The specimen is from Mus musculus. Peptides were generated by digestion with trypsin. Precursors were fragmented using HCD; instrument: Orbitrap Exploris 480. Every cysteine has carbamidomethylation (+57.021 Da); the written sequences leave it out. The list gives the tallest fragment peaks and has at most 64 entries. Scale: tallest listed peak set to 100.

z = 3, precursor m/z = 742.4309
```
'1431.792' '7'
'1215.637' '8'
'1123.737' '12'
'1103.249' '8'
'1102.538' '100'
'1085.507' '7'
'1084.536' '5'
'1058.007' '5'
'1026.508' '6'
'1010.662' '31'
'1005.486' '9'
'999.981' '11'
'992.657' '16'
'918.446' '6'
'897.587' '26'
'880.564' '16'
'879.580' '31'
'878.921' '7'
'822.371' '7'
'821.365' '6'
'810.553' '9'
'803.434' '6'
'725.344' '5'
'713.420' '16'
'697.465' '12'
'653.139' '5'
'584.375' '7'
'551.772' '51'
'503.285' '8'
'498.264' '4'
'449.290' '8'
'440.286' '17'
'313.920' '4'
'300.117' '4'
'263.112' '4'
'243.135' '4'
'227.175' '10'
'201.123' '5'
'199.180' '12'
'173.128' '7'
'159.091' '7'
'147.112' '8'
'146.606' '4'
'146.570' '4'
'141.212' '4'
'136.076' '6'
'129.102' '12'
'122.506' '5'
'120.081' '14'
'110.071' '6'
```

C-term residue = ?
Lysine, K.

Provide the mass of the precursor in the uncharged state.
2224.271 Da, from (m/z − 1.00728) × 3.

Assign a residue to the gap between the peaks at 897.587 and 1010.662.
Delta = 113.075; match: leucine or isoleucine (L/I) (residue mass 113.084).

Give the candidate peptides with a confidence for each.
#1 KLSALALLSLLPSDNSVIQDK, probability 99%

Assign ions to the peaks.
  129.102 y1-H2O
  147.112 y1
  173.128 internal-LS-CO
  199.180 internal-LL-CO
  201.123 internal-LS
  227.175 internal-LL
  243.135 y4-H2O++
  300.117 internal-PSD
  440.286 b9-H2O++
  449.290 b9++
  503.285 y4
  551.772 y10++
  584.375 b6
  697.465 b7
  803.434 y7
  810.553 b8
  879.580 b9-H2O
  880.564 b9-NH3
  897.587 b9
  918.446 y8
  992.657 b10-H2O
  1005.486 y9
  1010.662 b10
  1084.536 y10-H2O
  1085.507 y10-NH3
  1102.538 y10
  1123.737 b11
  1215.637 y11

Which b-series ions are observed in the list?
b6, b7, b8, b9, b10 and b11.

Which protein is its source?
Importin-11 (Ipo11, Q8K2V6), residues 846 to 866.

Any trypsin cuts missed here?
Yes, 1; the enzyme did not cut after K1.

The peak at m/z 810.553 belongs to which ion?
m/z 810.553, ion b8, the first 8 residues (KLSALALL), charge 1+.